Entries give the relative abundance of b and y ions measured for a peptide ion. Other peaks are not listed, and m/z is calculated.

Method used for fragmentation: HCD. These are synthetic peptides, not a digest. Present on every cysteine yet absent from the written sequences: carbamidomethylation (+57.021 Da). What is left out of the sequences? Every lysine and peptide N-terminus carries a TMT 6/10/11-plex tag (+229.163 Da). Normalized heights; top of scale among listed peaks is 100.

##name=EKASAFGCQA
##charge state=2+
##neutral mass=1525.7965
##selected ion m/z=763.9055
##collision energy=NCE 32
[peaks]
218.114 ... 15 y2
359.213 ... 10 b1
378.144 ... 9 y3
435.166 ... 4 y4
473.292 ... 27 b5 2+
546.826 ... 40 b6 2+
575.337 ... 21 b7 2+
582.234 ... 4 y5
653.271 ... 2 y6
655.352 ... 64 b8 2+
716.471 ... 6 b2
719.382 ... 100 b9 2+
740.303 ... 1 y7
787.508 ... 7 b3
874.540 ... 8 b4
945.577 ... 13 b5
1092.645 ... 11 b6
1149.667 ... 9 b7
1168.598 ... 3 y9
1309.698 ... 6 b8

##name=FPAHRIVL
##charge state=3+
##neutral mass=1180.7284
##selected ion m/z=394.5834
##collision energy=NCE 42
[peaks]
132.102 ... 5 y1
231.170 ... 4 y2
341.697 ... 3 b4 2+
377.239 ... 100 b1
419.748 ... 14 b5 2+
474.291 ... 7 b2
500.355 ... 6 y4
545.328 ... 27 b3
637.414 ... 8 y5
682.387 ... 3 b4
708.452 ... 3 y6

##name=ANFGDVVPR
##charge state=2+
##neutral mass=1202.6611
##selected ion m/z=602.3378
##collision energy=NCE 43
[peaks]
175.119 ... 29 y1
272.172 ... 44 y2
301.207 ... 20 b1
371.240 ... 7 y3
415.250 ... 24 b2
470.309 ... 59 y4
562.319 ... 7 b3
585.336 ... 2 y5
619.340 ... 7 b4
642.357 ... 3 y6
734.367 ... 100 b5
789.425 ... 4 y7
833.435 ... 17 b6
903.468 ... 4 y8
932.504 ... 3 b7

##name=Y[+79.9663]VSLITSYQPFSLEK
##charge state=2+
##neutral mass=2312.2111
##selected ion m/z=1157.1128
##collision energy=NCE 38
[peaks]
376.276 ... 72 y1
473.200 ... 47 b1
505.318 ... 30 y2
572.268 ... 25 b2
618.402 ... 18 y3
659.300 ... 33 b3
705.434 ... 26 y4
772.384 ... 40 b4
852.503 ... 7 y5
885.468 ... 45 b5
949.556 ... 100 y6
986.516 ... 4 b6
1077.614 ... 11 y7
1236.611 ... 4 b8
1240.677 ... 10 y8
1327.710 ... 13 y9
1364.670 ... 18 b9
1428.757 ... 19 y10
1541.841 ... 10 y11

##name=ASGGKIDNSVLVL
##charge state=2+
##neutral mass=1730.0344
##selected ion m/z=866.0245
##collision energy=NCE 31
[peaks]
231.170 ... 5 y2
301.207 ... 10 b1
388.239 ... 4 b2
445.261 ... 1 b3
486.816 ... 4 b6 2+
544.329 ... 63 b7 2+
601.351 ... 11 b8 2+
644.867 ... 45 b9 2+
672.408 ... 1 y11 2+
694.401 ... 84 b10 2+
750.943 ... 100 b11 2+
800.477 ... 45 b12 2+
1087.651 ... 1 b7